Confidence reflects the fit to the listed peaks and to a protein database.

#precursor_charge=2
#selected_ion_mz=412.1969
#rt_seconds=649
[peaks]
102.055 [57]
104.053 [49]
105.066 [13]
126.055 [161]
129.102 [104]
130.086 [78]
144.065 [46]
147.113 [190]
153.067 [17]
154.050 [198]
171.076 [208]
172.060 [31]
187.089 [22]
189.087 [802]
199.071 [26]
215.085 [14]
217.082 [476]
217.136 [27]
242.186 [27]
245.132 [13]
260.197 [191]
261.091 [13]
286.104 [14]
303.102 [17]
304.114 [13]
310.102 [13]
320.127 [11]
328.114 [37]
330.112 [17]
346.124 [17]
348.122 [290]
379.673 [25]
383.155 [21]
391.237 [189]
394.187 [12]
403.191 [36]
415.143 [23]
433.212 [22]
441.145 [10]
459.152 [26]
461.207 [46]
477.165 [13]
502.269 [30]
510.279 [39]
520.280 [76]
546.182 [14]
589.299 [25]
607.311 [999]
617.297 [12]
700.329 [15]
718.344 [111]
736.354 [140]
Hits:
#1 SESEMLK, very high
Mods: none
Molecular formula: C33H58N8O14S
Calculated monoisotopic mass: 822.3793 Da
Mass error: -0.1 ppm
Share of listed intensity explained: 82%
Bond coverage: 6 of 6
Protein match: DNA-directed RNA polymerase subunit alpha (rpoA, B2UL53)
Residues: 302-308
Protein's organism: Akkermansia muciniphila
Measured neutral mass: 822.379 Da
Fragment matches: immonium E (102.06); immonium M (104.05); y1-H2O (129.10); y1-NH3 (130.09); y1 (147.11); a2 (189.09); b2-H2O (199.07); b2 (217.08); internal ML-CO (217.14); y2-H2O (242.19); internal ML (245.13); y2 (260.20); internal EM (261.09); b3-H2O (286.10); b3 (304.11); internal ESE-H2O (328.11); internal SEM-H2O (330.11); internal ESE (346.12); internal SEM (348.12); y3 (391.24); p-H2O^2 (403.19); b4-H2O (415.14); internal SEML (461.21); internal ESEM (477.17); y4-H2O (502.27); y4 (520.28); b5-H2O (546.18); y5-H2O (589.30); y5 (607.31); y6-H2O (718.34); y6 (736.35)

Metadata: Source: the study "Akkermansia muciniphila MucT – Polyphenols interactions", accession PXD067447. Sample: Akkermansia muciniphila ATCC BAA-835. Experimental condition: strain: MucT (ATCC BAA-835); material: cells; medium: basal medium; treatment: vehicle control; time: 12 h. Proteolysis: trypsin. Acquired on Orbitrap Exploris 480 with HCD.